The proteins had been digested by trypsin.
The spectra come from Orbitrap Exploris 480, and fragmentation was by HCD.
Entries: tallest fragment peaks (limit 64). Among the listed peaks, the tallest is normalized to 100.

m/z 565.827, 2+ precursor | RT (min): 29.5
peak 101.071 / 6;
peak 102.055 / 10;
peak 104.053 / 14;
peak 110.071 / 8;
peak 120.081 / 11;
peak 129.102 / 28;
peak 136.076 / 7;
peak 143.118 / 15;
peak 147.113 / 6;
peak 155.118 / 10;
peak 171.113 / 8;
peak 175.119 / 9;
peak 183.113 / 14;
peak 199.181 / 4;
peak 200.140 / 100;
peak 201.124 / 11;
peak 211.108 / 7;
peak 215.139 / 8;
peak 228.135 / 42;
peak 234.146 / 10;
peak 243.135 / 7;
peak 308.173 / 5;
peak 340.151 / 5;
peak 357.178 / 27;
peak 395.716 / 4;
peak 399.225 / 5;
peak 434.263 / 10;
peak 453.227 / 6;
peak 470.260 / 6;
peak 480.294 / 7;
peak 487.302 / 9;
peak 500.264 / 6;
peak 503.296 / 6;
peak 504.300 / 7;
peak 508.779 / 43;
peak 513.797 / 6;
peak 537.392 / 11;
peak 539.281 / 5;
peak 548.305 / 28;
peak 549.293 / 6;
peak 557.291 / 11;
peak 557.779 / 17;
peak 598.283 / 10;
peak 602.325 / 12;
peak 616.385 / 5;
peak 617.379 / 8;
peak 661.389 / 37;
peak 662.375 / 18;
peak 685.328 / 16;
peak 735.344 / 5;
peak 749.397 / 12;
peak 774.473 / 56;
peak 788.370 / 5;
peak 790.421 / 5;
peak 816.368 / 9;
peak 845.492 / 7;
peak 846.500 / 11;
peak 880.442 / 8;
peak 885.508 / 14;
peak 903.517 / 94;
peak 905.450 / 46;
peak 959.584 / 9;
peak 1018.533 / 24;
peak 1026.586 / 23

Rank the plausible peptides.
NLELINSLSK [very strong]

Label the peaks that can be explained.
102.055 (imm. E), 129.102 (y1-H2O), 147.113 (y1), 183.113 (internal-SL-H2O), 200.140 (a2), 201.124 (internal-SL), 211.108 (b2-NH3), 215.139 (internal-LE-CO), 228.135 (b2), 234.146 (y2), 243.135 (internal-LE), 340.151 (b3-NH3), 357.178 (b3), 434.263 (y4), 470.260 (b4), 548.305 (y5), 661.389 (y6), 774.473 (y7), 885.508 (y8-H2O), 903.517 (y8)